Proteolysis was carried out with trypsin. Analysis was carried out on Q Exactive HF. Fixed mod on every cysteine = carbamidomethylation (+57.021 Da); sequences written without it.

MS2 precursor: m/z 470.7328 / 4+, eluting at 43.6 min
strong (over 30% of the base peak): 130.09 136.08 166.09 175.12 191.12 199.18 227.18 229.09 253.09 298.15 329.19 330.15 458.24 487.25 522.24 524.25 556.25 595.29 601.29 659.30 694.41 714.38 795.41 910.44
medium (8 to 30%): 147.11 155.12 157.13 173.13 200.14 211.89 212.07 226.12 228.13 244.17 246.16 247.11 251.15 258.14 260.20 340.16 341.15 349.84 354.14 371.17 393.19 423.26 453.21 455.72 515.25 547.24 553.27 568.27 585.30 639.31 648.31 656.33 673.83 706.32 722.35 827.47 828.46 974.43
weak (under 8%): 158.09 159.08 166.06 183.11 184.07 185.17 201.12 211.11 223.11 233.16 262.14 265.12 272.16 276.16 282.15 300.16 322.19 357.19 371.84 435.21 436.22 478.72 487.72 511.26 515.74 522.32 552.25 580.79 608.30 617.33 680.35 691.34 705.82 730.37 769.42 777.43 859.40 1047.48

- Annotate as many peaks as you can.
  175.12 -> y1 | 246.16 -> y2 | 393.19 -> y3 | 522.24 -> y4 | 659.30 -> y5 | 330.15 -> y5²⁺ | 859.40 -> y7 | 974.43 -> y8 | 487.72 -> y8²⁺ | 556.25 -> y9²⁺ | 371.17 -> y9³⁺ | 648.31 -> y11²⁺ | 705.82 -> y12²⁺ | 357.19 -> b3 | 585.30 -> b5 | 656.33 -> b6 | 769.42 -> b7 | 511.26 -> b9²⁺ | 158.09 -> y1-NH3 | 458.24 -> y4-CH4SO | 595.29 -> y5-CH4SO | 298.15 -> y5-CH4SO²⁺ | 795.41 -> y7-CH4SO | 910.44 -> y8-CH4SO | 455.72 -> y8-CH4SO²⁺ | 478.72 -> y8-H2O²⁺ | 524.25 -> y9-CH4SO²⁺ | 547.24 -> y9-H2O²⁺ | 673.83 -> y12-CH4SO²⁺ | 226.12 -> b2-NH3 | 340.16 -> b3-NH3 | 568.27 -> b5-NH3 | 639.31 -> b6-NH3 | 553.27 -> b10-NH3²⁺ | 329.19 -> a3 | 322.19 -> internal-AIH | 354.14 -> internal-HDT | 453.21 -> internal-HDTV | 706.32 -> y12²⁺+i

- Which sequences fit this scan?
    KNNLDAIHDTVHEM[+15.9949]AR, 99%